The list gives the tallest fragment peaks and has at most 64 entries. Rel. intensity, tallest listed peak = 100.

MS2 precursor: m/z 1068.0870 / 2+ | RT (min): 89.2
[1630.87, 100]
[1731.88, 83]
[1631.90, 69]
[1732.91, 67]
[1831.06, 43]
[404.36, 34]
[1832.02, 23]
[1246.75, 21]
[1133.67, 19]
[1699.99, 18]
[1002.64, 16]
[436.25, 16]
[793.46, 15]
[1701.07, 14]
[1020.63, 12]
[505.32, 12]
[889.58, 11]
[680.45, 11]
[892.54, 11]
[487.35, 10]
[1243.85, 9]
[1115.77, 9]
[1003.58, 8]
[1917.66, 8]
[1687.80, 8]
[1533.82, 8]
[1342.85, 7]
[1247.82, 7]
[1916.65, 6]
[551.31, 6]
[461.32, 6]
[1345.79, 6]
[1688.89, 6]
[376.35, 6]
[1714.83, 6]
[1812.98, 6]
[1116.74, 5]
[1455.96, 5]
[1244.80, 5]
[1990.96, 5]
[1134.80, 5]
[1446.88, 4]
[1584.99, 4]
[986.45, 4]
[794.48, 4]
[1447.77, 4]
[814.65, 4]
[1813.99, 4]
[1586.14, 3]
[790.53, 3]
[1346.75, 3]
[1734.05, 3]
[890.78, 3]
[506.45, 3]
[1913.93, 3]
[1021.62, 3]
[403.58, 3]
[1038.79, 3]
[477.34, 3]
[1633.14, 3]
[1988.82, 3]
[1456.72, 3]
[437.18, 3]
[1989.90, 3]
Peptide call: [iTRAQ8plex]-VTPSTVLLQVLEDTC[Carbamidomethyl]R, very high
Modifications: an iTRAQ 8-plex tag on the N-terminus and carbamidomethylation on C15
Chemical formula: C85[13C]7H159N24[15N]O30S
Theoretical neutral mass: 2134.1611 Da
Precursor mass error: -0.8 ppm
Share of listed intensity explained: 81%
Backbone bonds with an ion: 13 of 15
Protein match: Tether containing UBX domain for GLUT4 (Aspscr1, A6HLH6)
Location: 26-41
Precursor neutral mass: 2134.159 Da
Peaks accounted for:
| m/z | ion |
|---|---|
| 1630.87 | y14 |
| 1731.88 | y15 |
| 1631.90 | y14 iso1 |
| 1732.91 | y15 iso1 |
| 404.36 | b1 |
| 1246.75 | y10 |
| 1133.67 | y9 |
| 1699.99 | b13 |
| 1002.64 | b7 |
| 436.25 | y3 |
| 793.46 | y6 |
| 1701.07 | b13 iso1 |
| 1020.63 | y8 |
| 505.32 | b2 |
| 889.58 | b6 |
| 680.45 | y5 |
| 892.54 | y7 |
| 487.35 | b2-18 |
| 1243.85 | b9 |
| 1115.77 | b8 |
| 1003.58 | b7 iso1 |
| 1533.82 | y13 |
| 1342.85 | b10 |
| 1247.82 | y10 iso1 |
| 551.31 | y4 |
| 1345.79 | y11 |
| 376.35 | a1 |
| 1116.74 | b8 iso1 |
| 1455.96 | b11 |
| 1244.80 | b9 iso1 |
| 1134.80 | y9 iso1 |
| 1446.88 | y12 |
| 1584.99 | b12 |
| 794.48 | y6 iso1 |
| 1447.77 | y12 iso1 |
| 1586.14 | b12 iso1 |
| 790.53 | b5 |
| 1346.75 | y11 iso1 |
| 890.78 | b6 iso1 |
| 506.45 | b2 iso1 |
| 1021.62 | y8 iso1 |
| 477.34 | a2 |
| 437.18 | y3 iso1 |

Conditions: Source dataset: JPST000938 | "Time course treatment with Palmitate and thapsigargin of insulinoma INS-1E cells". The sample comes from Rattus rattus. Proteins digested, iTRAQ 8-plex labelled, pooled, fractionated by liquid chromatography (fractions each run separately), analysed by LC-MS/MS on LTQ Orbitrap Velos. Experimental condition: material: INS-1E insulinoma cells; strain: INS-1E. Proteolysis: trypsin. Instrument = LTQ Orbitrap Velos; fragmentation = CID. Low-resolution MS/MS; allow 0.5 m/z on fragment masses.